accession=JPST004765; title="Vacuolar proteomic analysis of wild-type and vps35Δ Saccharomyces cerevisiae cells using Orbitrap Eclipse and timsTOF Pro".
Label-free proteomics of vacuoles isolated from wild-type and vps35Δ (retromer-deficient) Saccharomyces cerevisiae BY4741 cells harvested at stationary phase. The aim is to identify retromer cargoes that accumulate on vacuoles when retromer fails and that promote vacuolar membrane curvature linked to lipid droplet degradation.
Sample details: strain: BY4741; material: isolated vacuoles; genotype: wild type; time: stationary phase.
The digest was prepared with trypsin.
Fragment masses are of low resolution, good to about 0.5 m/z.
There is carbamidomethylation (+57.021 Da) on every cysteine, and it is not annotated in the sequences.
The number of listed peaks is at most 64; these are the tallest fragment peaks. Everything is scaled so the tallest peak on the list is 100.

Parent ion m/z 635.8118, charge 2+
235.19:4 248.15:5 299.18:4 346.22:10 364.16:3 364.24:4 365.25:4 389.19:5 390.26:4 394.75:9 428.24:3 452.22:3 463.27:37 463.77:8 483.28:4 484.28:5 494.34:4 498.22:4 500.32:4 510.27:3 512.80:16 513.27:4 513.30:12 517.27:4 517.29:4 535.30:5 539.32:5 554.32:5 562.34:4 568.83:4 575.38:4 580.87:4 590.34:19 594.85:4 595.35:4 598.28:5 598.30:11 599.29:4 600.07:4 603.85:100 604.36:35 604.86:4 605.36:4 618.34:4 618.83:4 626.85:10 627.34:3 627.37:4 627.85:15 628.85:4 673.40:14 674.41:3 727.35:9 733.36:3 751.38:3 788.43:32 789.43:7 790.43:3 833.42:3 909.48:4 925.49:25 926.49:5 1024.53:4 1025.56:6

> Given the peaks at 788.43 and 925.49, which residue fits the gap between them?
The peaks are 137.06 apart, matching histidine (H) with residue mass 137.06.

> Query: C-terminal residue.
Arginine, R.

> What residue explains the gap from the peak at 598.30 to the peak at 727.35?
For a gap of 129.05, the match is glutamate (E), with residue mass 129.04.

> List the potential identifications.
M[Oxidation]VVHDENGVVR
P(correct): 99%

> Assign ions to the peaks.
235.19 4 ?
248.15 5 ?
299.18 4 ?
346.22 10 b3
364.16 3 ?
364.24 4 ?
365.25 4 ?
389.19 5 ?
390.26 4 ?
394.75 9 y7++
428.24 3 ?
452.22 3 ?
463.27 37 y8++
463.77 8 ?
483.28 4 b4
484.28 5 ?
494.34 4 ?
498.22 4 ?
500.32 4 ?
510.27 3 ?
512.80 16 y9++
513.27 4 ?
513.30 12 ?
517.27 4 ?
517.29 4 ?
535.30 5 ?
539.32 5 ?
554.32 5 ?
562.34 4 y10++
568.83 4 ?
575.38 4 ?
580.87 4 ?
590.34 19 ?
594.85 4 ?
595.35 4 ?
598.28 5 ?
598.30 11 b5
599.29 4 b5 isotope
600.07 4 ?
603.85 100 ?
604.36 35 ?
604.86 4 ?
605.36 4 ?
618.34 4 ?
618.83 4 ?
626.85 10 precursor-H2O++
627.34 3 ?
627.37 4 ?
627.85 15 ?
628.85 4 ?
673.40 14 y6
674.41 3 y6 isotope
727.35 9 b6
733.36 3 ?
751.38 3 ?
788.43 32 y7
789.43 7 y7 isotope
790.43 3 ?
833.42 3 ?
909.48 4 ?
925.49 25 y8
926.49 5 y8 isotope
1024.53 4 y9
1025.56 6 ?

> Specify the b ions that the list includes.
b3, b4, b5 and b6.